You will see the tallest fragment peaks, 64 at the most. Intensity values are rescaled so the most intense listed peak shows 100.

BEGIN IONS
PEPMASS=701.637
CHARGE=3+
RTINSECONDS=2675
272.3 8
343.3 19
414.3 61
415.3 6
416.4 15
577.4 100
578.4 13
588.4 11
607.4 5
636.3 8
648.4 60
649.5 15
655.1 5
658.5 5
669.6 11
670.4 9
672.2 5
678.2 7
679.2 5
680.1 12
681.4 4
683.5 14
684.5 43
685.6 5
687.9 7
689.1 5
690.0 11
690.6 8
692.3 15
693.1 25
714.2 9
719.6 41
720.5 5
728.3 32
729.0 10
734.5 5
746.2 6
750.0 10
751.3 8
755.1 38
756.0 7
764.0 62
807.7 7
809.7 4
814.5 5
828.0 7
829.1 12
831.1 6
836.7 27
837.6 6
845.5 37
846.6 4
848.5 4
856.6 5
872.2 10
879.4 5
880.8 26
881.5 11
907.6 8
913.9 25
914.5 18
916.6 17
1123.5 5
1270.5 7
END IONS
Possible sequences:
* FEDEDDKEDFNAAYAAPR 0.99
PTMs: none; Elemental formula: C91H127N23O35; Intensity explained: 64%; Residues the ladder does not order: F1-E2, E4-D5, E8-D9, P17-R18
Assigned peaks: y2 = 272.3, y3 = 343.3, y4 = 414.3, y4+i = 415.3, y5 = 577.4, y5+i = 578.4, b5 = 636.3, y6 = 648.4, y6+i = 649.5, b11^2 = 693.1, y7 = 719.6, y7+i = 720.5, b12^2 = 728.3, y13^2 = 734.5, b6 = 751.3, b13-H2O^2 = 755.1, b13^2 = 764.0, b14^2 = 845.5, y15^2 = 856.6, b7 = 879.4, b15^2 = 880.8, b16-H2O^2 = 907.6, y16^2 = 913.9, b16^2 = 916.6, b9 = 1123.5, b10 = 1270.5

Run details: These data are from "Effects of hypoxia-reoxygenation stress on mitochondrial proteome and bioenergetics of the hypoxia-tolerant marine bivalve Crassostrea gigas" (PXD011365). The sample derives from Magallana gigas. The sample: material: gill mitochondria. The proteins had been digested by trypsin. The fragments were produced by CID. Fragments were measured at unit resolution, so match them within 0.5 m/z.